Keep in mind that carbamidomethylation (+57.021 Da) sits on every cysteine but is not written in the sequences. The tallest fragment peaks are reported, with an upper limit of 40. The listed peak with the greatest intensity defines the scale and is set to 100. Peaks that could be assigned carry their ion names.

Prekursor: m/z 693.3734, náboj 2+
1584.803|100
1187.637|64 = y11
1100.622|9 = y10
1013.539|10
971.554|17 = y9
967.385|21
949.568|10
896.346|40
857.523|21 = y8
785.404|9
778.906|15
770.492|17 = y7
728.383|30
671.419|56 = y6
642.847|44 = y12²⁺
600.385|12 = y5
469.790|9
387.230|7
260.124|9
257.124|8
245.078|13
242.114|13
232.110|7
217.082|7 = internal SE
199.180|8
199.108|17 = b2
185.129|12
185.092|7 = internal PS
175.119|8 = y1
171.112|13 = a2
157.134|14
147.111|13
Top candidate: TPSENSVAAQLLR (0.99)
Modifications: none | Molecular formula: C58H100N18O21 | Calculated monoisotopic mass: 1384.7310 Da | Mass error: +0.9 ppm | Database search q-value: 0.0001 | Protein: Nicalin (nra-2, A5JYX8) | Location: 330-342 | Taxon: Caenorhabditis elegans | Neutral mass: 1384.732 Da | Stretches of unproven order: A9-L12

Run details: Organism of origin: Caenorhabditis elegans. RNA pulldown study to find proteins that read 5-methylcytosine (m5C) and its oxidised derivatives (hm5C, hm5Cm, f5C) in C. elegans. Biotinylated RNA baits carrying modified cytosines in single-strand, double-strand and loop contexts were incubated with whole-worm lysates from gravid adults, with beads-only and unmodified-C baits as controls, in biological triplicate. Recorded for this sample: material: whole worm lysate, RNA bait pulldown; time: gravid adult; medium: NGM plates with E. coli HB101. Proteolytic enzyme: trypsin. The spectra were recorded on Q Exactive. Charge deconvolution was applied to those fragments whose charge was readable.